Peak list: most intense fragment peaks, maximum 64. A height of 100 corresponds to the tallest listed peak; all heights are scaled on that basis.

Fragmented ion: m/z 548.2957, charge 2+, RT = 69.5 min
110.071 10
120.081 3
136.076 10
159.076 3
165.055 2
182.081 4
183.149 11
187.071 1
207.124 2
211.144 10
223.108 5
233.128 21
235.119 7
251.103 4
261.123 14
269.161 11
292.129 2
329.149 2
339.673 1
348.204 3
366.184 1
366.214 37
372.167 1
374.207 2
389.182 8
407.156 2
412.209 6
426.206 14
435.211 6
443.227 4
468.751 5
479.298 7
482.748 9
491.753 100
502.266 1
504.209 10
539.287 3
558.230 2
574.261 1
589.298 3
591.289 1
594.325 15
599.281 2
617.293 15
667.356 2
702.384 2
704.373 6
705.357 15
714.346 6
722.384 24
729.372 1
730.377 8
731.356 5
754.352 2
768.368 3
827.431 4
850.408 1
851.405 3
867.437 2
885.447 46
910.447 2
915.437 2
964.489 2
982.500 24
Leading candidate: IPYQDLPHL
Confidence: 0.99
PTMs: none | Elemental formula: C52H78N12O14 | Cleavages seen: 8 of 8 | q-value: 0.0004 | From protein: Monoglyceride lipase (MGLL, Q99685) | Position in protein: 14-22 | Species: Homo sapiens | Precursor neutral mass: 1094.577 Da
Fragment matches: y2 at 269.16; y3 at 366.21; y4 at 479.30; y5 at 594.33; y6 at 722.38; y7 at 885.45; y7++ at 443.23; y8 at 982.50; y8++ at 491.75; b2 at 211.14; b3 at 374.21; b4 at 502.27; b5 at 617.29; b6 at 730.38; b7 at 827.43; b8 at 964.49; b8++ at 482.75; y3-H2O at 348.20; y6-H2O at 704.37; y6-NH3 at 705.36; y7-H2O at 867.44; b5-H2O at 599.28; a2 at 183.15; a5 at 589.30; a6 at 702.38; precursor-H2O++ at 539.29; internal PH-CO at 207.12; internal PY-CO at 233.13; internal PH at 235.12; internal PY at 261.12; internal YQ at 292.13; internal PYQ at 389.18; internal YQD at 407.16; internal PYQD at 504.21; internal PYQDLP at 714.35; H immonium at 110.07; Y immonium at 136.08

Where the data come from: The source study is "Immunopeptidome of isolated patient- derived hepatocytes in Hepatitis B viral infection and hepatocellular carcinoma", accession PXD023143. The sample was prepared from Homo sapiens. Recorded for this sample: extract: HLA-I bound peptides (immunoprecipitation). Protease: none. Recorded with HCD fragmentation (instrument: Orbitrap Fusion Lumos).